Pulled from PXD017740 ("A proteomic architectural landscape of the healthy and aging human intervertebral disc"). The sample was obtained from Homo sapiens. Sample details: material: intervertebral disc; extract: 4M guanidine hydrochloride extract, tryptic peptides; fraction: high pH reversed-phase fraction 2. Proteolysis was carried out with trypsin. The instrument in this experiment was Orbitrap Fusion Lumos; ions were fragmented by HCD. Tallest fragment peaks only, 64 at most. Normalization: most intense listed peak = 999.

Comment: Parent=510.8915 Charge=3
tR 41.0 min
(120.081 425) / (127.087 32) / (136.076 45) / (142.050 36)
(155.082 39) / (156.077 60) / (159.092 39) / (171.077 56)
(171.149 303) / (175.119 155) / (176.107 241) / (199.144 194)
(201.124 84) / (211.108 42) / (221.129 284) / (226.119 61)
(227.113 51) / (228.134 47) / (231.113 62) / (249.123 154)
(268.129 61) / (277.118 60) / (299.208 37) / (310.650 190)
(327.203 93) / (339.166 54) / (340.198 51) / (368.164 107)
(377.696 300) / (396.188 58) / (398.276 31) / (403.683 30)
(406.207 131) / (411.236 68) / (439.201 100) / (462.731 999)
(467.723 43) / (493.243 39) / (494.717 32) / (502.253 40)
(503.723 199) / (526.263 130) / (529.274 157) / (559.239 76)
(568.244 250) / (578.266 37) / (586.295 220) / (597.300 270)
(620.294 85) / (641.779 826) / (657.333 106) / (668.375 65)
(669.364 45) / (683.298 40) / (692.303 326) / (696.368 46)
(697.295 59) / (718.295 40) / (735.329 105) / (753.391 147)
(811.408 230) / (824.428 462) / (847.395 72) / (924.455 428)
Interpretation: FTFQ(+0.98)EAAN(+0.98)EC(+57.02)RR
Confidence: 99%
Formula: C64H95N19O23S; Calculated monoisotopic mass: 1529.6569 Da; Share of listed intensity explained: 37%; Bonds covered: 9 of 11; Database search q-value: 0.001; Taxon: Homo sapiens; Stretches of unproven order: E9-R11
Marked peaks: y(1) 175.119 | y(4) 620.294 | y(4)^2 310.650 | y(5)^2 368.164 | y(6)^2 403.683 | y(7)^2 439.201 | y(8)^2 503.723 | y(9)^2 568.244 | y(10)^2 641.779 | y(11)^2 692.303 | b(2) 249.123 | b(3) 396.188 | y(5)-NH3 718.295 | y(8)-H2O^2 494.717 | y(9)-H2O^2 559.239 | y(11)-H2O^2 683.298 | b(2)-H2O 231.113 | a(2) 221.129 | imm F 120.081